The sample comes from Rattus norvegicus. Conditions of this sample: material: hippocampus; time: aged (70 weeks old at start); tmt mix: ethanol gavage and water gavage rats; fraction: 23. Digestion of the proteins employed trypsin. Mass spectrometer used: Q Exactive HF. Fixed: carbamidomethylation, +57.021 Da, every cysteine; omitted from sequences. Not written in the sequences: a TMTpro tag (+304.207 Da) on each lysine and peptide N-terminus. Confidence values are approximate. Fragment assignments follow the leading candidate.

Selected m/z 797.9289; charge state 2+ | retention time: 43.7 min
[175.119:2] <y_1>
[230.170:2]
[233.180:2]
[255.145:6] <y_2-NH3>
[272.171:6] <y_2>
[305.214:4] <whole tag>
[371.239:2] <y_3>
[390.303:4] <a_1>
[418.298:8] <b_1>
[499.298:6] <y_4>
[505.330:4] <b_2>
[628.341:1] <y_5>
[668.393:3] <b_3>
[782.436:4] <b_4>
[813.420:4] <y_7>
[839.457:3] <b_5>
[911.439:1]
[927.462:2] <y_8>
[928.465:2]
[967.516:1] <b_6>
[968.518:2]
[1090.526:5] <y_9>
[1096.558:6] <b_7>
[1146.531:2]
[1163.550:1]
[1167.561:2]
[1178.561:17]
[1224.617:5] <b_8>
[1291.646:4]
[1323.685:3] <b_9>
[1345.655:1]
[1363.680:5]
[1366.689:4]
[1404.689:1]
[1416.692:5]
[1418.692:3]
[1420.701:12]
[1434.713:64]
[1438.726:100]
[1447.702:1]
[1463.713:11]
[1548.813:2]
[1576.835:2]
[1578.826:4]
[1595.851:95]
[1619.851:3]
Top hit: LSYNGQEQVPR
Confidence: 99%
Molecular formula: C63[13C]7H112N18[15N]2O22; Theoretical neutral mass: 1593.8436 Da; Mass error: -0.2 ppm; Share of listed intensity explained: 19%; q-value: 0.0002; Observed mass: 1593.843 Da; Residues whose order the peaks leave open: none